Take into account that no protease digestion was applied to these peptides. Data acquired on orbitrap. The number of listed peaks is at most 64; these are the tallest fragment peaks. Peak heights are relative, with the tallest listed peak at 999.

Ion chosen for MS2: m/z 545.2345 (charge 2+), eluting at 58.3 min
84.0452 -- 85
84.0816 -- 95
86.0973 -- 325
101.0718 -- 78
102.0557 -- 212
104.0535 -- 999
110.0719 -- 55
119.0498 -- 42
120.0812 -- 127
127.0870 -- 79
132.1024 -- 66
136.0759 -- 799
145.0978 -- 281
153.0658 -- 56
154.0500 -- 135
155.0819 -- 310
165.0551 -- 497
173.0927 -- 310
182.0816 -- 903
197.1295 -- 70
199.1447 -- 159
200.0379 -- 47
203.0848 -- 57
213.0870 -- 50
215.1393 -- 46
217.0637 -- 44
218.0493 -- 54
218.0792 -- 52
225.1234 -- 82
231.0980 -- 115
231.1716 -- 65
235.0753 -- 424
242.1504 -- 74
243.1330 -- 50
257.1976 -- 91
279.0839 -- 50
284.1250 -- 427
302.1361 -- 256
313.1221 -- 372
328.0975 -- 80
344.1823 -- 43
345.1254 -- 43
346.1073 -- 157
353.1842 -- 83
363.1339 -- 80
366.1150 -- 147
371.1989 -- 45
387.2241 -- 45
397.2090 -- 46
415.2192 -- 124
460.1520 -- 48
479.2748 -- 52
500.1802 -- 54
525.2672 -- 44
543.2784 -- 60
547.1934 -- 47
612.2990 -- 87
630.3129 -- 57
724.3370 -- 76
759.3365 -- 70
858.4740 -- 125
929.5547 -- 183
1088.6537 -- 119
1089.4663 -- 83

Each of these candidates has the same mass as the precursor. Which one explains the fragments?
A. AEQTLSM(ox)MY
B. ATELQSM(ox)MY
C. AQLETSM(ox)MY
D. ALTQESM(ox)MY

B, that is, ATELQSM(ox)MY.

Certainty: 99%
Labelled peaks:
imm. E-H2O 84.0452
imm. L/I 86.0973
imm. Q 101.0718
imm. E 102.0557
imm. M 104.0535
imm. Y 136.0759
a2 145.0978
b2-H2O 155.0819
b2 173.0927
y1 182.0816
int. TE-H2O 213.0870
int. EL-CO 215.1393
int. SM(ox)-H2O 217.0637
int. EL-H2O 225.1234
int. TE 231.0980
int. SM(ox) 235.0753
int. LQ 242.1504
int. EL 243.1330
int. M(ox)M 279.0839
b3-H2O 284.1250
b3 302.1361
y2 313.1221
int. TEL 344.1823
int. QSM(ox)-H2O 345.1254
int. QSM(ox) 363.1339
int. SM(ox)M 366.1150
a4 387.2241
b4-H2O 397.2090
b4 415.2192
b5-H2O 525.2672
b5 543.2784
y4 547.1934
b6-H2O 612.2990
b6 630.3129
y6-CH4SO 724.3370
b7-H2O 759.3365
p 1089.4663